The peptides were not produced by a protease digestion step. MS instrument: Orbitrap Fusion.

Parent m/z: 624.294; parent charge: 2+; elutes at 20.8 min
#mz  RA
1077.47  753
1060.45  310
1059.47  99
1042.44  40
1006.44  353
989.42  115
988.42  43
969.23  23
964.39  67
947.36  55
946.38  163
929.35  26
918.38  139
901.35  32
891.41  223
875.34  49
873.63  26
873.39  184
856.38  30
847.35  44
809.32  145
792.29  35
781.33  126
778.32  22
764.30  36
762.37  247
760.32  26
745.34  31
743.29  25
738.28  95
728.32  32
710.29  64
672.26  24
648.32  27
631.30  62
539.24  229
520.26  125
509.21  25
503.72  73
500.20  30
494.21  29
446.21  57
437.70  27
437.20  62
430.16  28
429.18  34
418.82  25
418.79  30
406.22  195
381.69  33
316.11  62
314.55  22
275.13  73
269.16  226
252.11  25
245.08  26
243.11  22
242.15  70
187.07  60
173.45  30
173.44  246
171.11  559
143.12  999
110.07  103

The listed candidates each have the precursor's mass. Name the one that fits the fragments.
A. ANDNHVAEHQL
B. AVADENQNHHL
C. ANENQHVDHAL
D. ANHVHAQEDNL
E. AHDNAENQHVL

B (AVADENQNHHL).

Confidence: confident
Labelled peaks:
m/z 143.12: a(2)
m/z 1077.47: y(9)
m/z 171.11: b(2)
m/z 1006.44: y(8)
m/z 1060.45: y(9)-NH3
m/z 762.37: y(6)
m/z 539.24: y(9)(2+)
m/z 269.16: y(2)
m/z 891.41: y(7)
m/z 406.22: y(3)
m/z 873.39: y(7)-H2O
m/z 520.26: y(4)
m/z 989.42: y(8)-NH3
m/z 110.07: Imm-H
m/z 1059.47: y(9)-H2O
m/z 275.13: internal-HH
m/z 503.72: y(8)(2+)
m/z 242.15: b(3)
m/z 437.20: y(7)-H2O(2+)
m/z 316.11: internal-ADE
m/z 631.30: y(5)-NH3
m/z 187.07: internal-AD
m/z 446.21: y(7)(2+)
m/z 988.42: y(8)-H2O
m/z 381.69: y(6)(2+)
m/z 728.32: b(7)
m/z 745.34: y(6)-NH3
m/z 494.21: internal-NQNH
m/z 430.16: internal-ADEN
m/z 437.70: y(7)-NH3(2+)
m/z 648.32: y(5)
m/z 245.08: internal-DE
m/z 252.11: internal-NH
m/z 243.11: internal-NQ